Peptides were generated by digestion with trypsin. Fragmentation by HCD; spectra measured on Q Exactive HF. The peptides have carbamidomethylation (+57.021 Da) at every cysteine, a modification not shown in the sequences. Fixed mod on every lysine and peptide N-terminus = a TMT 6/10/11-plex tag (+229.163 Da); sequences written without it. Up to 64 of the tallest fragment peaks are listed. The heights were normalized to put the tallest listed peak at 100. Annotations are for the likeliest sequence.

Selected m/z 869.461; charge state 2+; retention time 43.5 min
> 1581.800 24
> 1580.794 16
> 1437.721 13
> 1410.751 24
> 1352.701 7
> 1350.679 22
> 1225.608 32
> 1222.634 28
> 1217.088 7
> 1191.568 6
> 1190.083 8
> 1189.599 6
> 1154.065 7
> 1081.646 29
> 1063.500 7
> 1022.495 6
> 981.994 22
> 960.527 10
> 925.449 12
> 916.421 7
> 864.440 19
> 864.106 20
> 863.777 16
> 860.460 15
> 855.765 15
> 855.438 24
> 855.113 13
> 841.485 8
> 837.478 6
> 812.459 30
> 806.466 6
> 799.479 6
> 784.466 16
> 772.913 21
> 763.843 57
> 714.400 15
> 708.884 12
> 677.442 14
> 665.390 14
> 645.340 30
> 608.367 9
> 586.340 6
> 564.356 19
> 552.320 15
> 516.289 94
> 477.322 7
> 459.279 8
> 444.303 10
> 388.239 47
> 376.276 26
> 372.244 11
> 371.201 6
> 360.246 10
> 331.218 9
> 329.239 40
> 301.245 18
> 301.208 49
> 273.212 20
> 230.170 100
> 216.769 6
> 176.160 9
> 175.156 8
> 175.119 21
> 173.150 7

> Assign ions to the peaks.
y1+ 175.12 | y5+ 516.29 | y8+ 925.45 | y13+ 1437.72 | b1+ 301.21 | b2+ 388.24 | b4+ 586.34 | b5+ 714.40 | b7+ 960.53 | b9+ 1222.63 | b11+ 1350.68 | y3-NH3+ 371.20 | a1+ 273.21 | a2+ 360.25 | prec-H2O++ 860.46 | cleaved tag 230.17

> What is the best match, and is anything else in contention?
ASPTQVFFDGANVR
Certainty: secure

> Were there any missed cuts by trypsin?
Missed sites: 0.

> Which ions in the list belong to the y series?
y1, y5, y8 and y13.

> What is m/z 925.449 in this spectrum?
m/z 925.449 is y8+: the last 8 residues (FFDGANVR), charge 1+.